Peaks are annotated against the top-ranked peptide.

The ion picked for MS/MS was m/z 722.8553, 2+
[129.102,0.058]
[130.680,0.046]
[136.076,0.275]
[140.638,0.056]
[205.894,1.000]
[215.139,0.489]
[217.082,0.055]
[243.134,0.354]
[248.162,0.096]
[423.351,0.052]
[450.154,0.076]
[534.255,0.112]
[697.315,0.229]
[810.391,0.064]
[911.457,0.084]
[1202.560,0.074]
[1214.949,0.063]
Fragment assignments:
ion	m/z
y2	248.162
y6	697.315
y7	810.391
y11	1202.560
b2	243.134
b5	534.255
b8	911.457
y1-H2O	129.102
a2	215.139
int. DT	217.082
imm(Y)	136.076
Candidate: LEAGYTLYGNDTK 0.99
Chemical formula: C64H97N15O23; Intensity explained: 59%; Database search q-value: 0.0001; From protein: Probable aminomethyltransferase (gcvT, Q8U185); Taxon: Pyrococcus furiosus; Measured neutral mass: 1443.696 Da; Stretches of unproven order: L1-E2, A3-Y5, G9-D11, T12-K13

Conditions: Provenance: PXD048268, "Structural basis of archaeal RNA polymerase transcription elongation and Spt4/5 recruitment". Organism(s): Pyrococcus furiosus. Recorded for this sample: material: His-tag affinity eluate from cell lysate; genotype: His-tagged rpoD (RNA polymerase subunit D); treatment: pulldown bait: His-tagged RNA polymerase; time: 12 hours growth; medium: half-strength SME with yeast extract, peptone, pyruvate; setting: 95 °C, anaerobic. The protein sample was treated with trypsin for digestion. Spectra from Q Exactive HF.